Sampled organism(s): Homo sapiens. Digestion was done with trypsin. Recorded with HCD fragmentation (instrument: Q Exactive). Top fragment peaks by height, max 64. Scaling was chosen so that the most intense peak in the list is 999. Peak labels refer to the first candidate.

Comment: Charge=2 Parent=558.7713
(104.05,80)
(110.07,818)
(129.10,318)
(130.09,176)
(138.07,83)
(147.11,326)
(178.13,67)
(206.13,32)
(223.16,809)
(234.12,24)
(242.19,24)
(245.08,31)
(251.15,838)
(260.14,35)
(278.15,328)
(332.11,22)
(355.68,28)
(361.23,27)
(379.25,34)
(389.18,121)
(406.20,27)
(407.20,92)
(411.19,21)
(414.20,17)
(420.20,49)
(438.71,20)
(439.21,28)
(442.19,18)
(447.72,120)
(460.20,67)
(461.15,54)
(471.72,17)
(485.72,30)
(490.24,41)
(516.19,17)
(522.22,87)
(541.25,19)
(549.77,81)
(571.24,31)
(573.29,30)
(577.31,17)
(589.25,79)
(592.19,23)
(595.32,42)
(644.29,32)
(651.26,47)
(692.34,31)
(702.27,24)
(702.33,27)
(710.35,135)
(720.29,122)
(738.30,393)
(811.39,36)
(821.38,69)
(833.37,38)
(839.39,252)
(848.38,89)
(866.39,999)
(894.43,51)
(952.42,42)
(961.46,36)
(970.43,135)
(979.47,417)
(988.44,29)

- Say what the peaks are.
  y7 = 866.39, b2 = 251.15, imm. H = 110.07, a2 = 223.16, y8 = 979.47, y6 = 738.30, y2 = 278.15, y1 = 147.11, y1-H2O = 129.10, b7 = 839.39, y1-NH3 = 130.09, b6 = 710.35, b8 = 970.43, y6-H2O = 720.29, y3-H2O = 389.18, y3 = 407.20, y7-H2O = 848.38, y4 = 522.22, prec-H2O 2+ = 549.77, imm. M = 104.05, b7-H2O = 821.38, int. KSED = 460.20, int. SEDE = 461.15, b7 2+ = 420.20, y5 = 651.26, b8-H2O = 952.42, b5 = 595.32, y8 2+ = 490.24, a7 = 811.39, y8-H2O = 961.46, y2-H2O = 260.14, b3 = 379.25, b6-H2O = 692.34, int. ED = 245.08, b8 2+ = 485.72, b6 2+ = 355.68, b3-H2O = 361.23, int. LK = 242.19, int. SED = 332.11, b7-H2O 2+ = 411.19, b5-H2O = 577.31

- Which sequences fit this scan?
  HLKSEDEMK
Confidence: confident

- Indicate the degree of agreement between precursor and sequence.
  The calculated m/z equals 558.7713; accordingly, the error equals -0.1 ppm.

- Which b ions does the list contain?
  b2, b3, b5, b6, b7 and b8.